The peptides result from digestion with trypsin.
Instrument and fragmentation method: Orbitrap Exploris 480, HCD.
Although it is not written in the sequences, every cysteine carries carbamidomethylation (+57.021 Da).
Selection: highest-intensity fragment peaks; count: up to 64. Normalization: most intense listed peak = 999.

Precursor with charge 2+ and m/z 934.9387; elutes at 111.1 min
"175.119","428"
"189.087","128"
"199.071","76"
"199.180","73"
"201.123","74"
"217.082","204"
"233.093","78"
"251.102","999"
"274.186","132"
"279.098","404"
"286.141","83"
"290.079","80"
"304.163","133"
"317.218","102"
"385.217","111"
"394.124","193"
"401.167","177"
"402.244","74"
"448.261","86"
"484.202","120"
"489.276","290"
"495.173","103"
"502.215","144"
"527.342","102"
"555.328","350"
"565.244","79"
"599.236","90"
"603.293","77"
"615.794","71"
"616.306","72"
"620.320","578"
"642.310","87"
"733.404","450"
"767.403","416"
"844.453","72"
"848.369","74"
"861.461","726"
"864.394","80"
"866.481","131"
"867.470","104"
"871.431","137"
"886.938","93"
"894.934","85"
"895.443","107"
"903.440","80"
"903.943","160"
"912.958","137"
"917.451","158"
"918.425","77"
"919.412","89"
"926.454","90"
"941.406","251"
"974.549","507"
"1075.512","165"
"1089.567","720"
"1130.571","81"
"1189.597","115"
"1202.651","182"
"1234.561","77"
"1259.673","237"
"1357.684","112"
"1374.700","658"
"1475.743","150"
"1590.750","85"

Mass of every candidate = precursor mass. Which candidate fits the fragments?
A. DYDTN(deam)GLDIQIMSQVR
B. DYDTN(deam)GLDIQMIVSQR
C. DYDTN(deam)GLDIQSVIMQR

Select A (DYDTN(deam)GLDIQIMSQVR).

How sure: 0.99
Fragment ions: 251.102: a2+; 861.461: y7+; 1089.567: y9+; 1374.700: y12+; 620.320: y5+; 974.549: y8+; 733.404: y6+; 175.119: y1+; 279.098: b2+; 489.276: y4+; 1259.673: y11+; 217.082: internal-DT; 394.124: b3+; 1202.651: y10+; 401.167: internal-N(deam)GLD; 1475.743: y13+; 274.186: y2+; 189.087: internal-DT-CO; 1357.684: y12-NH3+; 385.217: y3-NH3+; 495.173: b4+; 1590.750: y14+; 286.141: internal-N(deam)GL; 603.293: y5-NH3+; 199.071: internal-DT-H2O; 402.244: y3+